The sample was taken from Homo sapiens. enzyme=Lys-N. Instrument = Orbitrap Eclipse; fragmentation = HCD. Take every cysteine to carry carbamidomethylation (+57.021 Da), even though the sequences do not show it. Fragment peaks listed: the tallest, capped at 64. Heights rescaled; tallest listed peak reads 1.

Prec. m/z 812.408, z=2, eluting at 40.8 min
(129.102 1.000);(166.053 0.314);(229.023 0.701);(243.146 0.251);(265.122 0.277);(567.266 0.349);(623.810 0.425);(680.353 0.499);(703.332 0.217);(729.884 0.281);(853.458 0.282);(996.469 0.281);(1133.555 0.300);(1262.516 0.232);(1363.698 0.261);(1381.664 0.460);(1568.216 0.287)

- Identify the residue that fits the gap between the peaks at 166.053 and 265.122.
  With a residue mass of 99.068, valine (V) matches the gap of 99.069.

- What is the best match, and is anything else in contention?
  KNPNTSEPQHLLVM[Oxidation] [high, 99%]

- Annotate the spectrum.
  166.053 = y1, 243.146 = b2, 265.122 = y2, 567.266 = b10²⁺, 623.810 = b11²⁺, 680.353 = b12²⁺, 729.884 = b13²⁺, 853.458 = y7, 996.469 = b9, 1381.664 = y12

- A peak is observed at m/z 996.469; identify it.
  m/z 996.469 represents b9, namely the first 9 residues (KNPNTSEPQ), charge 1+.